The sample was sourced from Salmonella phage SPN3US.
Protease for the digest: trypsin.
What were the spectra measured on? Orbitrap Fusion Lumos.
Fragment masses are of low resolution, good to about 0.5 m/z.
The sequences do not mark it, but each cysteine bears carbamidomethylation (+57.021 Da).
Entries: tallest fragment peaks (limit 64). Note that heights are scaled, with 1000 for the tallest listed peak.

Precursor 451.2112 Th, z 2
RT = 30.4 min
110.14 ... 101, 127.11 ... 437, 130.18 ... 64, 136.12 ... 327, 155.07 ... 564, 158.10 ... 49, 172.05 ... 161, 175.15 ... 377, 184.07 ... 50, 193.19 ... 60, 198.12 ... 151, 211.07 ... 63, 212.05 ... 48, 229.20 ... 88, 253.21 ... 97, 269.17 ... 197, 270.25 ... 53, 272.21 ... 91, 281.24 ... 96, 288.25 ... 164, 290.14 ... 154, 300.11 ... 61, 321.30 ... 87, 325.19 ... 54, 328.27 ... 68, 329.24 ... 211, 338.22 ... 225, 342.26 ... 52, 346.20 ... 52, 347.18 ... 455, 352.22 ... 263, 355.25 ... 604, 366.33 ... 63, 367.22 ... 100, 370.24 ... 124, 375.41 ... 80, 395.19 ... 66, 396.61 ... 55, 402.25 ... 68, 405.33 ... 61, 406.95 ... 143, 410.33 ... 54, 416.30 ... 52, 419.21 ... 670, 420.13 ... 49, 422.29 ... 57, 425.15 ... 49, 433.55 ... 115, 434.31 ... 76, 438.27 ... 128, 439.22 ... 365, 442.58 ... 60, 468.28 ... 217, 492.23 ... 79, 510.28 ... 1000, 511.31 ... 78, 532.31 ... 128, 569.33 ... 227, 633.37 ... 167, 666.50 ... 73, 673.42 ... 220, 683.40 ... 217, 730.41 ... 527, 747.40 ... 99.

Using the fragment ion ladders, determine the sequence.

The neutral mass calculated from the precursor m/z 451.2112 and charge 2+ is 900.408 Da.

y series, read from the C-terminus, beginning at water plus a proton (19.018):
y1 175.15: +156.13 = R
y2 338.22: +163.07 = Y
y3 439.22: +101.00 = T
y4 510.28: +71.06 = A
y5 673.42: +163.14 = Y
y6 730.41: +56.99 = G
MH+ minus the last y ion: 171.01 = a gap (could be G + N, in either order)

From a start of one proton (1.007), the b ions read from the N-terminal end:
b2 172.05: +171.04 = a gap (could be G + N, in either order)
b3 229.20: +57.15 = G

These singly charged ions give only part of the sequence: {171.04}GYATYR.

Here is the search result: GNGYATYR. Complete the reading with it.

- GN: calculated 171.064, observed 171.04
Total: 900.409 Da calculated, 900.408 Da from the precursor.

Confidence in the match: confident
Marked peaks:
136.12 Y immonium
155.07 b2-17
158.10 y1-17
172.05 b2
175.15 y1
211.07 b3-18
229.20 b3
338.22 y2
422.29 y3-17
439.22 y3
492.23 y4-18
510.28 y4
511.31 y4 iso1
673.42 y5
730.41 y6